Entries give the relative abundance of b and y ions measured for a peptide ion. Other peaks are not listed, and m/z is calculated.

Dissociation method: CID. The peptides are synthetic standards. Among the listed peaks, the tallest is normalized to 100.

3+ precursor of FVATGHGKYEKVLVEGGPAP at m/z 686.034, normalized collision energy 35
247.144	1 [b2]
284.160	1 [y3]
307.158	1 [b6(2+)]
318.181	1 [b3]
341.182	1 [y4]
398.203	1 [y5]
399.716	1 [b8(2+)]
419.229	1 [b4]
476.250	1 [b5]
481.248	1 [b9(2+)]
527.246	2 [y6]
545.769	1 [b10(2+)]
548.306	1 [y11(2+)]
609.817	2 [b11(2+)]
613.309	1 [b6]
626.314	1 [y7]
629.838	1 [y12(2+)]
659.351	2 [b12(2+)]
670.331	1 [b7]
693.885	1 [y13(2+)]
715.893	2 [b13(2+)]
722.396	1 [y14(2+)]
739.398	1 [y8]
765.427	9 [b14(2+)]
790.925	1 [y15(2+)]
798.426	1 [b8]
819.436	1 [y16(2+)]
829.949	3 [b15(2+)]
838.467	1 [y9]
858.459	3 [b16(2+)]
869.960	2 [y17(2+)]
886.970	13 [b17(2+)]
905.478	11 [y18(2+)]
935.497	12 [b18(2+)]
955.013	1 [y19(2+)]
961.489	1 [b9]
966.562	1 [y10]
971.015	100 [b19(2+)]
1090.532	1 [b10]
1095.604	1 [y11]
1218.627	1 [b11]
1258.668	1 [y12]
1317.695	1 [b12]
1529.848	1 [b14]

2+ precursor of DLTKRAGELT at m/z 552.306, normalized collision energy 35
229.118	8 [b2]
233.150	4 [y2]
330.166	5 [b3]
343.203	2 [b6(2+)]
362.192	1 [y3]
387.727	4 [y7(2+)]
419.214	3 [y4]
436.235	17 [b8(2+)]
438.251	33 [y8(2+)]
490.251	3 [y5]
492.777	100 [b9(2+)]
494.793	67 [y9(2+)]
614.362	7 [b5]
646.352	18 [y6]
685.399	5 [b6]
742.421	4 [b7]
774.447	16 [y7]
871.463	11 [b8]
875.495	17 [y8]
984.547	7 [b9]
988.579	1 [y9]

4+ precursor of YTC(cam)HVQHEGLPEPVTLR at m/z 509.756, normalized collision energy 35
175.119	1 [y1]
195.129	1 [y3(2+)]
265.118	1 [b2]
281.608	1 [b4(2+)]
288.203	2 [y2]
293.190	71 [y5(2+)]
331.142	1 [b5(2+)]
352.484	1 [b8(3+)]
357.711	1 [y6(2+)]
389.251	24 [y3]
395.171	1 [b6(2+)]
406.237	4 [y7(2+)]
409.185	2 [b10(3+)]
425.149	1 [b3]
441.536	5 [b11(3+)]
463.701	1 [b7(2+)]
484.551	79 [b12(3+)]
488.319	9 [y4]
491.290	3 [y9(2+)]
492.272	4 [y13(3+)]
516.901	8 [b13(3+)]
528.222	1 [b8(2+)]
537.958	1 [y14(3+)]
549.924	5 [b14(3+)]
556.733	1 [b9(2+)]
562.208	1 [b4]
583.607	1 [b15(3+)]
585.372	34 [y5]
591.302	1 [y15(3+)]
613.275	29 [b10(2+)]
621.302	1 [b16(3+)]
624.341	1 [y11(2+)]
661.276	1 [b5]
661.801	1 [b11(2+)]
688.370	1 [y12(2+)]
714.414	1 [y6]
726.322	100 [b12(2+)]
774.849	1 [b13(2+)]
789.335	1 [b6]
806.434	1 [y14(2+)]
811.467	1 [y7]
824.383	1 [b14(2+)]
924.551	1 [y8]
931.449	1 [b16(2+)]
1055.436	1 [b8]
1112.458	1 [b9]
1225.542	1 [b10]
1247.674	1 [y11]

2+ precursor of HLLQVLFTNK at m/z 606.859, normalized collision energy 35
251.150	35 [b2]
261.156	4 [y2]
296.184	1 [b5(2+)]
352.726	1 [b6(2+)]
362.203	9 [y3]
364.234	6 [b3]
425.245	1 [y7(2+)]
426.261	1 [b7(2+)]
492.293	8 [b4]
509.272	16 [y4]
538.329	1 [y9(2+)]
591.361	10 [b5]
622.356	11 [y5]
704.445	19 [b6]
721.424	12 [y6]
849.483	22 [y7]
851.514	16 [b7]
952.561	6 [b8]
962.567	100 [y8]
1066.604	5 [b9]
1075.651	17 [y9]

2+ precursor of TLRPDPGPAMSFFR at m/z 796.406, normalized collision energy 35
322.187	1 [y2]
369.201	1 [b7(2+)]
371.240	3 [b3]
428.213	1 [y7(2+)]
453.246	1 [b9(2+)]
468.293	1 [b4]
469.256	1 [y3]
505.250	1 [y9(2+)]
556.288	1 [y4]
562.282	1 [b11(2+)]
583.320	86 [b5]
611.290	1 [y11(2+)]
635.816	1 [b12(2+)]
687.328	1 [y5]
689.340	1 [y12(2+)]
709.350	1 [b13(2+)]
737.394	1 [b7]
745.882	1 [y13(2+)]
758.365	1 [y6]
834.447	1 [b8]
855.418	1 [y7]
905.484	1 [b9]
912.440	1 [y8]
1009.492	100 [y9]
1036.524	1 [b10]
1123.556	1 [b11]
1124.519	1 [y10]
1221.572	4 [y11]
1270.625	1 [b12]
1417.693	1 [b13]
1490.757	1 [y13]

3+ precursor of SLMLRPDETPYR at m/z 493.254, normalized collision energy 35
175.119	1 [y1]
201.123	13 [b2]
218.121	1 [y3(2+)]
268.645	1 [y4(2+)]
301.178	1 [b5(2+)]
332.164	3 [b3]
333.166	1 [y5(2+)]
338.182	1 [y2]
390.680	1 [y6(2+)]
407.218	1 [b7(2+)]
435.235	3 [y3]
439.206	2 [y7(2+)]
445.248	1 [b4]
517.257	7 [y8(2+)]
536.283	1 [y4]
573.799	20 [y9(2+)]
601.349	3 [b5]
639.319	100 [y10(2+)]
652.321	1 [b11(2+)]
665.325	1 [y5]
695.861	3 [y11(2+)]
698.402	1 [b6]
780.352	1 [y6]
813.429	1 [b7]
877.405	1 [y7]
942.471	1 [b8]
1043.519	1 [b9]

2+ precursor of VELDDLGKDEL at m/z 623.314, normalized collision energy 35
229.118	45 [b2]
261.145	2 [y2]
281.148	1 [y5(2+)]
342.202	12 [b3]
376.171	6 [y3]
395.203	1 [y7(2+)]
435.732	1 [b8(2+)]
452.717	3 [y8(2+)]
457.229	15 [b4]
493.245	11 [b9(2+)]
504.266	12 [y4]
509.259	17 [y9(2+)]
557.767	100 [b10(2+)]
561.288	72 [y5]
572.256	23 [b5]
573.780	8 [y10(2+)]
674.372	26 [y6]
685.340	31 [b6]
742.362	8 [b7]
789.399	24 [y7]
870.457	20 [b8]
904.426	40 [y8]
985.484	19 [b9]
1017.510	96 [y9]
1114.526	42 [b10]
1146.552	5 [y10]